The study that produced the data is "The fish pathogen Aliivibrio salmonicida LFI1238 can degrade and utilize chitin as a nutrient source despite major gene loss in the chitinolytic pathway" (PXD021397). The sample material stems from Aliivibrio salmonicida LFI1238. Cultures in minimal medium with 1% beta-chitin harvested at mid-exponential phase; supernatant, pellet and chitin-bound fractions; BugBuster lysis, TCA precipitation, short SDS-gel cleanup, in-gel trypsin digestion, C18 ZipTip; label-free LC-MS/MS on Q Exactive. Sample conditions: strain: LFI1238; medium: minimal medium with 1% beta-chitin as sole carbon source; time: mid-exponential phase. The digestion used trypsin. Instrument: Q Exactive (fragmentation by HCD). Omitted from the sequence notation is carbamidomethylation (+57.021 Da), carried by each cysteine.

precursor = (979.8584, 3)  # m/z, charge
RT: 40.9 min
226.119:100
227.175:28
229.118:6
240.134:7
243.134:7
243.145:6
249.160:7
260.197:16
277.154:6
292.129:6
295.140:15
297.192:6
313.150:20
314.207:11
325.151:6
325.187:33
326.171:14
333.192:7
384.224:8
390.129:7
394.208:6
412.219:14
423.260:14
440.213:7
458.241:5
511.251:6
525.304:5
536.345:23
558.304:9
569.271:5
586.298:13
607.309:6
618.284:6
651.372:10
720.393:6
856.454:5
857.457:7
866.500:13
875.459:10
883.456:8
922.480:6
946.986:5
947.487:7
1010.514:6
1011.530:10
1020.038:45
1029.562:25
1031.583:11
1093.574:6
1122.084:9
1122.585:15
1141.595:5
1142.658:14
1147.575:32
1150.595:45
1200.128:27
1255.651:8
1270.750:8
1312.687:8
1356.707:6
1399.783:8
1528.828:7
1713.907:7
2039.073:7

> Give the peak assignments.
internal PQ (226.119), b2 (227.175), internal VE (229.118), internal IY-CO (249.160), y2 (260.197), internal IY (277.154), internal SPQ-H2O (295.140), internal SPQ (313.150), b3 (314.207), internal PQV (325.187), internal PVE (326.171), internal SPQV (412.219), y3 (423.260), internal PVEN (440.213), internal PVENA (511.251), y4 (536.345), internal PQVGGF (586.298), y5 (651.372), y14^2 (857.457), y7 (866.500), y23^3 (875.459), y17-NH3^2 (1011.530), y17^2 (1020.038), y8 (1029.562), y18^2 (1093.574), y19^2 (1122.084), y19^2 iso1 (1122.585), y20-H2O^2 (1141.595), y20^2 (1150.595), y21^2 (1200.128), y22-NH3^2 (1255.651), y10 (1270.750), y23^2 (1312.687), y11 (1399.783), y12 (1528.828), y14 (1713.907), y17 (2039.073)

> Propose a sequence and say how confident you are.
LLSPQVGGFPVENAEEKIYSKDLYIK
Chance of being right: 0.99